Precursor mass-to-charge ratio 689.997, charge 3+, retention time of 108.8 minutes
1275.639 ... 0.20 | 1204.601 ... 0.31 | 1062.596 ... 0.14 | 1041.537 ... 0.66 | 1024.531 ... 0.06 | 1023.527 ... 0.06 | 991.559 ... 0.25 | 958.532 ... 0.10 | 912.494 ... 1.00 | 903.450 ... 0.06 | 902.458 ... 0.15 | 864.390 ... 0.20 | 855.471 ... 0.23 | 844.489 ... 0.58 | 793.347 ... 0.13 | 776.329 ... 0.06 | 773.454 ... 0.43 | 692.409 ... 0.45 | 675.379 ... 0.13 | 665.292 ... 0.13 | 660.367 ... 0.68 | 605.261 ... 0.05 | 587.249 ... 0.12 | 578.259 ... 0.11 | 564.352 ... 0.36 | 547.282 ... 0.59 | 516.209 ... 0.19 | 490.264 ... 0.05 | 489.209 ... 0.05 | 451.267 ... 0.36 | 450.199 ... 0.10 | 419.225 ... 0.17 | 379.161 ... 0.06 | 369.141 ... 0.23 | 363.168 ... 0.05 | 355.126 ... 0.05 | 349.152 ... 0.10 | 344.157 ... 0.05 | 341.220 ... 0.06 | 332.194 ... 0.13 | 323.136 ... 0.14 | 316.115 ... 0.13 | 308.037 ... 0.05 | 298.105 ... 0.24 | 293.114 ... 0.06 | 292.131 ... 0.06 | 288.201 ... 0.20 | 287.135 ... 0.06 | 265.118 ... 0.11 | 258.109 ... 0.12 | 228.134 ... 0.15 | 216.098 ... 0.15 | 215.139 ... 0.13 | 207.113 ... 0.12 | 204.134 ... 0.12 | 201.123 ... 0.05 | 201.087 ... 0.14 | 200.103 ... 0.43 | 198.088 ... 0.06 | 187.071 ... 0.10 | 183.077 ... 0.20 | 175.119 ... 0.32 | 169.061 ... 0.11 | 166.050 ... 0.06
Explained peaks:
ion	m/z
y_1 +R	175.119
y_2 +L	288.201
y_3 +Y	451.267
y_4 +L	564.352
y_5 +Q	692.409
y_6 +Y	855.471
y_7 +G	912.494
y_8 +E	1041.537
y_9 +Y	1204.601
y_10 +A	1275.639
b_2 +AQ	200.103
b_3 +Y	363.168
b_4 +S	450.199
b_5 +Q	578.259
b_6 +S	665.292
b_7 +Q	793.347
b_8 +A	864.390
y_5-NH3	675.379
y_8-H2O	1023.527
b_2-NH3	183.077
b_7-NH3	776.329
int. EG-H2O	169.061
int. EG	187.071
int. SQ-H2O	198.088
int. SQ	216.098
int. YE-CO	265.118
int. SQA	287.135
int. QY	292.131
int. YE	293.114
int. QSQ	344.157
int. GYQ	349.152
int. QYS	379.161
y_8-H2O M+1	1024.531
Top hit: AQYSQSQAYEGYQLYLR
Estimated confidence: 0.99
Modified residues: none
Elemental formula: C93H134N24O30
Theoretical neutral mass: 2066.9698 Da
Explained intensity: 55%
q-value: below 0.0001
Source protein: Adventurous gliding motility protein U (B9G79_14345, A0A1Z3NB59)
Protein's organism: Bdellovibrio bacteriovorus
Neutral mass: 2066.969 Da
Order not shown by the fragments: A1-Q2

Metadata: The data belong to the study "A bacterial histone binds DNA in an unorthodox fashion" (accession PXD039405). Recorded for this sample: organism: Bdellovibrio bacteriovorus; material: cells; extract: whole cell extract; method: Q Exactive, HCD, 120 min gradient. Cleavage enzyme: trypsin. Fragmentation type: HCD.